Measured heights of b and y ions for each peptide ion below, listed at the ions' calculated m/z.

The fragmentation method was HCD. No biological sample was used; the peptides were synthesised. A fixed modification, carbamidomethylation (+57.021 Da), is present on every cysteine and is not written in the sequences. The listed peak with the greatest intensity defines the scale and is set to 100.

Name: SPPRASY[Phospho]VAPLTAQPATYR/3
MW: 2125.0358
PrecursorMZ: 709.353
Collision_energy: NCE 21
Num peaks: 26
304.164 8 y5++
338.182 1 y2+
368.193 5 y6++
420.176 5 b7++
439.230 1 y3+
454.235 6 y8++
469.710 12 b8++
505.229 39 b9++
553.755 19 b10++
559.304 100 y10++
594.822 11 y11++
607.320 77 y5+
610.297 19 b11++
660.821 26 b12++
696.340 20 b13++
735.378 29 y6+
760.369 49 b14++
806.416 23 y7+
907.463 25 y8+
938.413 9 b8+
971.483 1 y17++
1009.450 60 b9+
1020.547 5 y9+
1117.600 30 y10+
1219.587 6 b11+
1391.672 2 b13+

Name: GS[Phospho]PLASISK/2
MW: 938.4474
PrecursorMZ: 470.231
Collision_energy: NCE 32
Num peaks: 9
147.113 44 y1+
225.027 7 b2+
234.145 62 y2+
347.229 11 y3+
358.221 40 y7++
434.261 31 y4+
505.298 83 y5+
618.382 100 y6+
715.435 25 y7+

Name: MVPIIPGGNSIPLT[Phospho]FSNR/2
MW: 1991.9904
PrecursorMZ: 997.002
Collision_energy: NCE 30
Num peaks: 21
175.119 3 y1+
231.116 9 b2+
328.169 16 b3+
376.194 9 y3+
441.253 32 b4+
523.262 13 y4+
554.337 32 b5+
704.276 2 y5+
720.338 54 y13++
776.880 19 y14++
881.948 41 y16++
914.413 54 y7+
966.508 3 b10+
1027.497 4 y8+
1079.592 5 b11+
1114.529 4 y9+
1228.572 2 y10+
1285.594 4 y11+
1439.668 100 y13+
1552.752 5 y14+
1762.889 3 y16+

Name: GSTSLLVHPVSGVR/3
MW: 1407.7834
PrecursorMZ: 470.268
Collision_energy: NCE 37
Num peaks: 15
145.061 7 b2+
175.119 8 y1+
307.685 14 y6++
331.209 2 y3+
376.214 24 y7++
418.241 21 y4+
425.748 3 y8++
482.290 6 y9++
517.309 12 y5+
538.832 4 y10++
582.348 3 y11++
614.362 100 y6+
751.421 22 y7+
850.489 9 y8+
963.573 3 y9+

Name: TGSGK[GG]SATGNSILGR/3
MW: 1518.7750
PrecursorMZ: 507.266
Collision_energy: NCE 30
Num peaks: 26
159.076 48 b2+
175.119 16 y1+
232.140 40 y2+
246.108 7 b3+
345.224 100 y3+
409.230 3 y8++
458.309 47 y4+
488.228 4 b10++
531.744 5 b11++
545.268 7 b5+
545.341 57 y5+
609.333 8 y11++
632.300 6 b6+
637.844 7 y12++
659.383 29 y6+
673.339 5 b14++
681.360 9 y13++
703.337 19 b7+
709.871 9 y14++
716.405 50 y7+
804.385 6 b8+
817.453 28 y8+
861.406 7 b9+
888.490 11 y9+
975.522 26 y10+
1062.481 6 b11+